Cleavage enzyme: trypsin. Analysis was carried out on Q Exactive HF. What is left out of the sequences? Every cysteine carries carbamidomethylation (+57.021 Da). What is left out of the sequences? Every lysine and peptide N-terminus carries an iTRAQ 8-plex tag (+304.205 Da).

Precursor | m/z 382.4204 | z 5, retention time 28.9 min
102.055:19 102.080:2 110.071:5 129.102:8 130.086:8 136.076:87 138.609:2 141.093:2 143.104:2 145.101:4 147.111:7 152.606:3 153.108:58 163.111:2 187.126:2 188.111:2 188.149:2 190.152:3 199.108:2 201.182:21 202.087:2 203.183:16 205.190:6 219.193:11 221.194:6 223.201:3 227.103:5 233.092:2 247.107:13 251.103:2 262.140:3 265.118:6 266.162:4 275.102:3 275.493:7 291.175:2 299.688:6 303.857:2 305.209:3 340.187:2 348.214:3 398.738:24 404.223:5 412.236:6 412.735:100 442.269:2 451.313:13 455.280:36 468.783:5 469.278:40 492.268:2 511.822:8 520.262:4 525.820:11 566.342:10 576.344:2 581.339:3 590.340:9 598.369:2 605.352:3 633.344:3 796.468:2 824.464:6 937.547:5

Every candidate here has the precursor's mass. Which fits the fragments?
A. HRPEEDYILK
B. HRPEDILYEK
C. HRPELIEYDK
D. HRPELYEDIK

C. For the b and y ions, the match counts are 8 for A, 8 for B, 13 for C and 10 for D.

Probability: 99%
Matched peaks:
- 451.313: y1
- 566.342: y2
- 442.269: b1
- 598.369: b2
- 299.688: b2(2+)
- 348.214: b3(2+)
- 824.464: b4
- 412.735: b4(2+)
- 275.493: b4(3+)
- 937.547: b5
- 469.278: b5(2+)
- 525.820: b6(2+)
- 590.340: b7(2+)
- 581.339: b2-NH3
- 291.175: b2-NH3(2+)
- 404.223: b4-NH3(2+)
- 796.468: a4
- 199.108: internal-PE-CO
- 227.103: internal-PE
- 340.187: internal-PEL
- 102.055: imm. E
- 110.071: imm. H
- 136.076: imm. Y
- 305.209: intact tag